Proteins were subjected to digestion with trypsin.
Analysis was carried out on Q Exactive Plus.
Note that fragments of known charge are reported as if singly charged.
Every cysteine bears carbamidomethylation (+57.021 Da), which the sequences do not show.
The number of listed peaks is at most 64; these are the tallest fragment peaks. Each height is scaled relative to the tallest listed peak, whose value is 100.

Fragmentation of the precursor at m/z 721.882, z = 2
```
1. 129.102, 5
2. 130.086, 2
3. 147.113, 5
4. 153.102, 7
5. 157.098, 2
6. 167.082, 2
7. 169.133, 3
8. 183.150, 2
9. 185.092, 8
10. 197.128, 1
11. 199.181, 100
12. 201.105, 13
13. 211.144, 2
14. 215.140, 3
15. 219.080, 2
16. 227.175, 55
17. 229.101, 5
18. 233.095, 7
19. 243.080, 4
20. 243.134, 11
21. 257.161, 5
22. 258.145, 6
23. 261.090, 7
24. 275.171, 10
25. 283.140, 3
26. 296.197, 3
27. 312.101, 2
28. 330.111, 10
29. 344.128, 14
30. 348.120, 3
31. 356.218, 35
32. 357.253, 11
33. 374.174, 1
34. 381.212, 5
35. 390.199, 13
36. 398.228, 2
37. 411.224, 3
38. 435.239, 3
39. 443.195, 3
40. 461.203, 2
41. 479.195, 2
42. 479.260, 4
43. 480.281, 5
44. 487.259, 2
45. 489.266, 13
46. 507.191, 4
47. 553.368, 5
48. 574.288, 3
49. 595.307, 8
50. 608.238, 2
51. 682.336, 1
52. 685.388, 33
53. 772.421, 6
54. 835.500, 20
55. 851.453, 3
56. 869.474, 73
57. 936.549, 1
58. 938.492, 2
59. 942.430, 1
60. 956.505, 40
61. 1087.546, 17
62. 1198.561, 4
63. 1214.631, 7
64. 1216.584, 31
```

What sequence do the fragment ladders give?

For the precursor at m/z 721.882 in charge state 2+, the neutral mass is 1441.749 Da.

Reading the y ions from the C-terminus, with water plus a proton (19.018) as the start:
y1 147.113: +128.095 = K
y2 275.171: +128.058 = Q
y3 390.199: +115.028 = D
y4 489.266: +99.067 = V
y6 685.388: +196.122 = a gap that could be P + V
y7 772.421: +87.033 = S
y8 869.474: +97.053 = P
y9 956.505: +87.031 = S
y10 1087.546: +131.041 = M
y11 1216.584: +129.038 = E
From the last y ion up to MH+: 226.17 = a gap consistent with L/I + L/I

Series: b; read from: N-terminus; start: a proton (1.007):
b2 227.175: +226.168 = a gap consistent with L/I + L/I
b3 356.218: +129.043 = E
b4 487.259: +131.041 = M
b5 574.288: +87.029 = S

Sequence with mass gaps: (226.168 Da)EMSPS(196.122 Da)VDQK.

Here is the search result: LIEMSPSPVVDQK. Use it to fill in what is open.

The gap of 226.168 is LI, calculated 226.168.
The gap of 196.122 is PV, calculated 196.121.
Total: 1441.749 Da calculated, 1441.749 Da from the precursor.

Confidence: 0.99
Identified fragments: 199.181 a2 | 869.474 y8 | 227.175 b2 | 956.505 y9 | 356.218 b3 | 685.388 y6 | 1216.584 y11 | 1087.546 y10 | 390.199 y3 | 489.266 y4 | 243.134 int IE | 275.171 y2 | 330.111 int EMS-H2O | 595.307 int PSPVVD | 185.092 int SP | 261.090 int EM | 233.095 int EM-CO | 772.421 y7 | 258.145 y2-NH3 | 257.161 y2-H2O | 147.113 y1 | 480.281 int PSPVV | 129.102 y1-H2O | 381.212 int PSPV | 243.080 int EM-H2O | 348.120 int EMS | 296.197 int PVV | 411.224 int PVVD | 215.140 int IE-CO | 574.288 b5 | 169.133 int PV-CO | 435.239 y8^2+ | 219.080 int MS | 130.086 y1-NH3 | 938.492 y9-H2O | 167.082 int SP-H2O | 157.098 int SP-CO | 487.259 b4 | 374.174 int IEM | 197.128 int PV